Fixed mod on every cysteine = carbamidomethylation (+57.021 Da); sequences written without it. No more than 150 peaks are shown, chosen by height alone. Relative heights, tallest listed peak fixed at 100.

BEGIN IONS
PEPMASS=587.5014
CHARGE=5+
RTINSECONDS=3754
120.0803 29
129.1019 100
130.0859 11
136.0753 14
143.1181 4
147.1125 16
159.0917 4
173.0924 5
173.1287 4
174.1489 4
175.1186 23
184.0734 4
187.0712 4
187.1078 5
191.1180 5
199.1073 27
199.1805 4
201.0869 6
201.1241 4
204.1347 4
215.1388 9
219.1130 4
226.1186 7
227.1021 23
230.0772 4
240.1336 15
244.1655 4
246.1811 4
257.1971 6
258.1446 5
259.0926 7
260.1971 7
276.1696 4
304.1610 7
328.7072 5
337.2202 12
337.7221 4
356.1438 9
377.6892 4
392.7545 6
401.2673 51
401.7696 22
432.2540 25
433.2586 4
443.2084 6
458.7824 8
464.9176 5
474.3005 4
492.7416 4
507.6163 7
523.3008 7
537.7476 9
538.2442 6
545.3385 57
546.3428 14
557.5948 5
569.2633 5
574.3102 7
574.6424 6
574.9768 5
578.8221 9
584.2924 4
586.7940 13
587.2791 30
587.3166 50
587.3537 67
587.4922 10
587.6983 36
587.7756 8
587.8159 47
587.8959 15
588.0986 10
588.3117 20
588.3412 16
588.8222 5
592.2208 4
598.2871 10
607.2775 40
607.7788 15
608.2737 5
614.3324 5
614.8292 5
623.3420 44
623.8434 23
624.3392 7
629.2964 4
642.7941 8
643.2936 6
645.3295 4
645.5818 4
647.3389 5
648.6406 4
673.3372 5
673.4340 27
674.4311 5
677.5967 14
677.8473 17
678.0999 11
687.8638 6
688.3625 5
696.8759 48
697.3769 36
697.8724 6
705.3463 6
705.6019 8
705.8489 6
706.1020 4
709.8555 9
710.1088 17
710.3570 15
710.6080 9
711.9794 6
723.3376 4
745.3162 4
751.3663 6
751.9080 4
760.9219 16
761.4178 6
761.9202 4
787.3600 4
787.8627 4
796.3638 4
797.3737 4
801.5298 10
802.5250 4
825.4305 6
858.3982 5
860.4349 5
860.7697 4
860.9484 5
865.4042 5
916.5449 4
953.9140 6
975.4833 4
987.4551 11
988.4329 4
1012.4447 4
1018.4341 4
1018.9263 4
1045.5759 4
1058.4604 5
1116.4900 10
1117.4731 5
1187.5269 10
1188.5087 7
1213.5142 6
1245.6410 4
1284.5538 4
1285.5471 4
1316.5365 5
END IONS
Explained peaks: immonium F (120.0803), int. AE-CO (173.0924), y1 (175.1186), int. DA (187.0712), int. FA-CO (191.1180), a2 (199.1073), int. AE (201.0869), int. FA (219.1130), b2 (227.1021), int. ND (230.0772), int. EK-H2O (240.1336), int. KK (257.1971), int. EK (258.1446), int. EE (259.0926), int. KF (276.1696), y2 (304.1610), y5-NH3^2 (328.7072), y5^2 (337.2202), y5^2 M+1 (337.7221), b3 (356.1438), b6^2 (377.6892), y6-NH3^2 (392.7545), y6^2 (401.2673), y6^2 M+1 (401.7696), y3 (432.2540), y3 M+1 (433.2586), b7^2 (443.2084), y7^2 (458.7824), y11^3 (464.9176), b8^2 (492.7416), y12^3 (507.6163), y8^2 (523.3008), y4 (545.3385), y4 M+1 (546.3428), y14^3 (574.3102), y14^3 M+1 (574.6424), y14^3 M+2 (574.9768), y9-H2O^2 (578.8221), b10^2 (607.2775), b10^2 M+1 (607.7788), y10-H2O^2 (614.3324), y10-H2O^2 M+1 (614.8292), y10^2 (623.3420), y10^2 M+1 (623.8434), y10^2 M+2 (624.3392), b11^2 (642.7941), b11^2 M+1 (643.2936), y5 (673.4340), y5 M+1 (674.4311), y11-H2O^2 (687.8638), y11-H2O^2 M+1 (688.3625), y11^2 (696.8759), y11^2 M+1 (697.3769), y11^2 M+2 (697.8724), y12^2 (760.9219), y12^2 M+1 (761.4178), y12^2 M+2 (761.9202), y6 (801.5298), y7 (916.5449), b18-NH3^2 (1058.4604)
Putative IDs:
1. PEEIERMVNDAEKFAEEDKKLKER	99%
PTMs: none
Molecular formula: C125H205N35O44S
Precursor error: +3.6 ppm
Source protein: Endoplasmic reticulum chaperone BiP (HSPA5, P11021)
Protein positions: 535-558
Taxon: Homo sapiens
Observed mass: 2932.471 Da
Stretches of unproven order: P1-E2, I4-R6, N9-D10, A15-E16

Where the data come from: Species sampled: Homo sapiens. Sample conditions: clinical group: histologically normal; time: fetal; material: liver; extract: basic reversed-phase peptide fractionation; method: basic reversed-phase fractionation, LTQ Orbitrap Elite; fraction: 15. Ions fragmented via HCD.